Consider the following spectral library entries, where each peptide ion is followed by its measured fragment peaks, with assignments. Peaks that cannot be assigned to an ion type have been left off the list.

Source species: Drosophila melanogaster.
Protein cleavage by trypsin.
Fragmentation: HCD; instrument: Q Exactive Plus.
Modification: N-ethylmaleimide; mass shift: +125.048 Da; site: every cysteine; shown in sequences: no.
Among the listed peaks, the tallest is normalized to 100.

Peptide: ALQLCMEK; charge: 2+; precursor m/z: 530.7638
84.045 : 8.3 immonium E-H2O; 84.081 : 7.0 immonium K-NH3; 86.097 : 100.0 immonium L/I; 101.072 : 28.3 immonium Q; 102.056 : 2.9 immonium E; 129.103 : 13.2 y1-H2O;
130.087 : 3.8 y1-NH3; 147.113 : 11.2 y1; 157.134 : 89.8 a2; 185.129 : 35.7 b2; 214.155 : 2.5 int. LQ-CO; 242.150 : 7.9 int. LQ;
258.145 : 4.5 y2-H2O; 261.091 : 2.3 int. ME; 276.156 : 5.8 y2; 313.187 : 7.9 b3; 318.130 : 2.4 y4++; 407.199 : 6.8 y3;
429.697 : 20.5 y6-H2O++; 438.701 : 2.8 y6++; 635.253 : 16.0 y4; 748.337 : 28.6 y5; 858.385 : 5.4 y6-H2O; 859.370 : 21.8 y6-NH3;
876.396 : 30.6 y6
Probability: 99%

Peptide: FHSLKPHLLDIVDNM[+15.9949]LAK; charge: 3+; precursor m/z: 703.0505
147.113 : 7.2 y1; 218.150 : 7.5 y2; 235.119 : 7.1 int. PH; 257.140 : 19.8 a2; 285.135 : 100.0 b2; 372.167 : 10.9 b3;
471.770 : 8.0 b8-H2O++; 480.775 : 19.3 b8++; 528.313 : 9.3 b9-H2O++; 537.317 : 16.1 b9++; 585.825 : 5.0 b10-H2O++; 592.312 : 13.0 y5;
594.831 : 19.9 b10++; 651.372 : 11.5 b11++; 651.874 : 11.6 b11++ 13C; 654.029 : 19.9 y17+++; 681.719 : 24.6 p-CH4SO+++; 697.052 : 28.2 p-H2O+++;
700.907 : 4.8 b12++; 707.340 : 13.4 y6; 742.410 : 5.7 y7-CH4SO; 747.906 : 12.7 y13++; 758.420 : 6.2 b13++; 806.409 : 20.5 y7;
815.441 : 5.6 b14++; 847.458 : 4.8 b7; 868.494 : 5.2 y15++; 880.012 : 17.7 y16-CH4SO++; 888.959 : 5.1 b15++; 912.009 : 59.3 y16++;
919.492 : 14.2 y8; 970.522 : 9.7 y9-CH4SO; 1034.519 : 27.1 y9; 1083.606 : 8.6 y10-CH4SO; 1147.603 : 21.5 y10; 1260.688 : 7.3 y11;
1494.796 : 6.1 y13
Probability: 99%

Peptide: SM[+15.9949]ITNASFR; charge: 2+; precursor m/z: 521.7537
74.061 : 16.6 immonium T; 86.097 : 58.2 immonium L/I; 120.081 : 13.6 immonium F; 171.077 : 22.5 b2-CH4SO; 175.119 : 17.7 y1; 235.075 : 100.0 b2;
284.159 : 6.9 b3-CH4SO; 348.159 : 10.7 b3; 409.219 : 10.0 y3; 480.258 : 10.3 y4; 489.755 : 21.6 p-CH4SO++; 594.300 : 24.0 y5;
695.348 : 71.4 y6; 808.432 : 84.6 y7
Probability: 99%